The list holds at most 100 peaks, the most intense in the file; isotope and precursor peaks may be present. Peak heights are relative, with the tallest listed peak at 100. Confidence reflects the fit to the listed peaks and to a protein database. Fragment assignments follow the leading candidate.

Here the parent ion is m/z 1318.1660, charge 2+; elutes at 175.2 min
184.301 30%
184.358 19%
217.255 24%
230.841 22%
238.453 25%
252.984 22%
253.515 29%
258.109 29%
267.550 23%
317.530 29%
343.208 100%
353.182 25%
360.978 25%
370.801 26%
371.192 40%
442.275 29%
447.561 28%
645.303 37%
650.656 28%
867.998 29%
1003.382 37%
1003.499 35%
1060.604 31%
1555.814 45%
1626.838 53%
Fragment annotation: 343.21 = y3 +PAR, 442.28 = y4 +V, 258.11 = b2 +EQ, 371.19 = b3 +L, 1626.84 = y16-CH4SO, 353.18 = b3-H2O
Rank 1: EQLLGQYLASDIIDM[Oxidation]TTGEVVPAR
Match probability: 60%
Lower-ranked matches: another sequence or form [40%]
Precursor neutral mass: 2634.317 Da

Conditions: The sample was sourced from Chlorobaculum tepidum TLS. Experimental condition: material: whole cell lysate; time: 40 hours post incubation. The digestion used trypsin. How were the ions fragmented? By HCD.